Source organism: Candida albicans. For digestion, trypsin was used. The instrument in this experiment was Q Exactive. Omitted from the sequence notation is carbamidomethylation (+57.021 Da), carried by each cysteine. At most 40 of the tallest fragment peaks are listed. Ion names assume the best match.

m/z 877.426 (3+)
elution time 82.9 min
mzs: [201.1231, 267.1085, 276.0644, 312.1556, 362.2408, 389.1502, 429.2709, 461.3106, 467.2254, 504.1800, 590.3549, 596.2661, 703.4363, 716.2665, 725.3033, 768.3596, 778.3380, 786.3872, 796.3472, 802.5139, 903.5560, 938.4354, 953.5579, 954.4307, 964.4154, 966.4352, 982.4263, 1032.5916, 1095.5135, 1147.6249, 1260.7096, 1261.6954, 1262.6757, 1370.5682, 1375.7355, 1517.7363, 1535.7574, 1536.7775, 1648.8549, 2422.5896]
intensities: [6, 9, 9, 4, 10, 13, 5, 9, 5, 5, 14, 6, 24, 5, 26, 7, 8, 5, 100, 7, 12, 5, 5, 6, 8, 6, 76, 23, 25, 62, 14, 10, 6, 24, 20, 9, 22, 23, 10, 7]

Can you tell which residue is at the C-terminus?
The residue is lysine (K).

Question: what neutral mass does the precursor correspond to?
Computed: 2629.256 Da. Method: (m/z − 1.00728) × 3.

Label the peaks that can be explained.
m/z 362.24: y3+ +SKK
m/z 461.31: y4+ +V
m/z 590.35: y5+ +E
m/z 703.44: y6+ +I
m/z 802.51: y7+ +V
m/z 903.56: y8+ +T
m/z 1032.59: y9+ +E
m/z 1147.62: y10+ +D
m/z 1260.71: y11+ +I
m/z 1375.74: y12+ +D
m/z 1535.76: y13+ +C
m/z 1648.85: y14+ +L
m/z 267.11: b2+ +HE
m/z 467.23: b4+ +SI
m/z 596.27: b5+ +E
m/z 725.30: b6+ +E
m/z 796.35: b7+ +A
m/z 982.43: b8+ +W
m/z 1095.51: b9+ +L
m/z 1370.57: b11+ +CD
m/z 964.42: b16++
m/z 1517.74: y13-H2O+
m/z 778.34: b7-H2O+
m/z 954.43: a8+
m/z 201.12: int SI
m/z 276.06: int CD
m/z 389.15: int LCD
m/z 504.18: int CDID

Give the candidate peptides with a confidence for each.
HESIEEAWLCDIDETVIEVSKK (confidence 0.99)

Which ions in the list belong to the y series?
y3, y4, y5, y6, y7, y8, y9, y10, y11, y12, y13 and y14.

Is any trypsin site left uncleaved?
The chain stayed uncut after K21, which makes 1.